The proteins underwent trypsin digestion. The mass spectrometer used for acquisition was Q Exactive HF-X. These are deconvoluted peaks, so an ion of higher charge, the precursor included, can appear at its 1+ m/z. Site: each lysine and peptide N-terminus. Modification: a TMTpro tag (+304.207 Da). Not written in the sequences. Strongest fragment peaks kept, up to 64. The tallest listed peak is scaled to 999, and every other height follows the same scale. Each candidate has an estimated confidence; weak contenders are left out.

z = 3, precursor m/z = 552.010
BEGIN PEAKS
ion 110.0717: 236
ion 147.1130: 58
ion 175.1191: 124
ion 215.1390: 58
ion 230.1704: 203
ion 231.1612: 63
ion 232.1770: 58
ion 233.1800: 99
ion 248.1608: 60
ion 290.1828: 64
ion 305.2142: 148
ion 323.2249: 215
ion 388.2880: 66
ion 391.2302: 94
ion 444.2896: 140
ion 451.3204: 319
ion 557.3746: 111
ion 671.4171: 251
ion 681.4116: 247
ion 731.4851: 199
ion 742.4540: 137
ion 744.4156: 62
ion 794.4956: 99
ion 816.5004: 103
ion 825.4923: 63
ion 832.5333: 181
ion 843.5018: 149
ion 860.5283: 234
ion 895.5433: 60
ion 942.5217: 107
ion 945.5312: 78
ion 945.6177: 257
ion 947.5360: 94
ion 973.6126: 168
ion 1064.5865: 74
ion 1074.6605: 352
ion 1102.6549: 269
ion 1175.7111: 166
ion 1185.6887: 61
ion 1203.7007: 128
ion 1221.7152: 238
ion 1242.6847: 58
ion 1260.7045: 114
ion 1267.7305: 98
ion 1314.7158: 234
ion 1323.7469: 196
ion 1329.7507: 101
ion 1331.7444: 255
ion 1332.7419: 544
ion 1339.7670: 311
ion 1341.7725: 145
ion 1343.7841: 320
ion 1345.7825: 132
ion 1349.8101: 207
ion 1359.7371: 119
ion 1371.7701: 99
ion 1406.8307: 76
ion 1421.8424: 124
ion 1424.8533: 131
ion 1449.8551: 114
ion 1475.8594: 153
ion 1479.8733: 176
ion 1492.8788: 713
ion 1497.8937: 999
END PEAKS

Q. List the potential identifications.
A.
  RINATLETK (high)

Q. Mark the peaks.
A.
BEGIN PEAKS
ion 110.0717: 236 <?>
ion 147.1130: 58 <?>
ion 175.1191: 124 <?>
ion 215.1390: 58 <?>
ion 230.1704: 203 <?>
ion 231.1612: 63 <b_1^2>
ion 232.1770: 58 <?>
ion 233.1800: 99 <?>
ion 248.1608: 60 <?>
ion 290.1828: 64 <?>
ion 305.2142: 148 <cleaved tag>
ion 323.2249: 215 <?>
ion 388.2880: 66 <?>
ion 391.2302: 94 <?>
ion 444.2896: 140 <?>
ion 451.3204: 319 <y_1>
ion 557.3746: 111 <b_2-NH3>
ion 671.4171: 251 <b_3-NH3>
ion 681.4116: 247 <y_3>
ion 731.4851: 199 <?>
ion 742.4540: 137 <b_4-NH3>
ion 744.4156: 62 <?>
ion 794.4956: 99 <y_4>
ion 816.5004: 103 <?>
ion 825.4923: 63 <?>
ion 832.5333: 181 <a_5>
ion 843.5018: 149 <b_5-NH3>
ion 860.5283: 234 <b_5>
ion 895.5433: 60 <y_5>
ion 942.5217: 107 <?>
ion 945.5312: 78 <?>
ion 945.6177: 257 <a_6>
ion 947.5360: 94 <?>
ion 973.6126: 168 <b_6>
ion 1064.5865: 74 <?>
ion 1074.6605: 352 <a_7>
ion 1102.6549: 269 <b_7>
ion 1175.7111: 166 <a_8>
ion 1185.6887: 61 <b_8-H2O>
ion 1203.7007: 128 <b_8>
ion 1221.7152: 238 <?>
ion 1242.6847: 58 <?>
ion 1260.7045: 114 <?>
ion 1267.7305: 98 <?>
ion 1314.7158: 234 <?>
ion 1323.7469: 196 <?>
ion 1329.7507: 101 <?>
ion 1331.7444: 255 <?>
ion 1332.7419: 544 <?>
ion 1339.7670: 311 <?>
ion 1341.7725: 145 <?>
ion 1343.7841: 320 <?>
ion 1345.7825: 132 <?>
ion 1349.8101: 207 <?>
ion 1359.7371: 119 <?>
ion 1371.7701: 99 <?>
ion 1406.8307: 76 <?>
ion 1421.8424: 124 <?>
ion 1424.8533: 131 <?>
ion 1449.8551: 114 <?>
ion 1475.8594: 153 <?>
ion 1479.8733: 176 <?>
ion 1492.8788: 713 <?>
ion 1497.8937: 999 <?>
END PEAKS

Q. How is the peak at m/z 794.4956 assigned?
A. What appears at m/z 794.4956 is y_4, namely the last 4 residues (LETK), charge 1+.

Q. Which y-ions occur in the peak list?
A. y1, y3, y4 and y5.